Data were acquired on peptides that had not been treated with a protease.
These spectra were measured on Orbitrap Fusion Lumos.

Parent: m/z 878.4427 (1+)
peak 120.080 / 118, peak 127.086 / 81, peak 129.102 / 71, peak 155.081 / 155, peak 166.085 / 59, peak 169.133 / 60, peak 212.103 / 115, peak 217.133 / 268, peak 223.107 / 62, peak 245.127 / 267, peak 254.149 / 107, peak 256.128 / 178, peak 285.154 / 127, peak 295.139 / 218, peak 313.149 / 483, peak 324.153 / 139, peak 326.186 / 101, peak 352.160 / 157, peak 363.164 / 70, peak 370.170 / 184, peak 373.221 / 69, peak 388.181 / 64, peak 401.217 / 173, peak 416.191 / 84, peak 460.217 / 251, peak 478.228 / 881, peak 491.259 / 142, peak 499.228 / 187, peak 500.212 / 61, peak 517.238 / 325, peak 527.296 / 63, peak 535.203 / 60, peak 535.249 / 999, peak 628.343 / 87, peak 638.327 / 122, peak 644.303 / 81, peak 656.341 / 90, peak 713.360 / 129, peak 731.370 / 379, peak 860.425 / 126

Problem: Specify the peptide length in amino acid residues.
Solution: Length: 9 residues.

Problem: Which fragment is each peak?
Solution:
* 166.085 = y1 +F
* 223.107 = y2 +G
* 324.153 = y3 +T
* 478.228 = y5 +PG
* 535.249 = y6 +G
* 731.370 = y8 +PV
* 245.127 = b2 +FP
* 401.217 = b4 +VG
* 656.341 = b7 +PGT
* 713.360 = b8 +G
* 363.164 = y4-18
* 460.217 = y5-18
* 517.238 = y6-18
* 638.327 = b7-18
* 217.133 = a2
* 373.221 = a4
* 628.343 = a7
* 860.425 = p-18
* 127.086 = int GP-28
* 155.081 = int GP
* 212.103 = int GPG
* 254.149 = int PVG
* 256.128 = int PGT
* 313.149 = int GPGT
* 120.080 = imm(F)

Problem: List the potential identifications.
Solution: FPVGPGTGF, near certain, 99%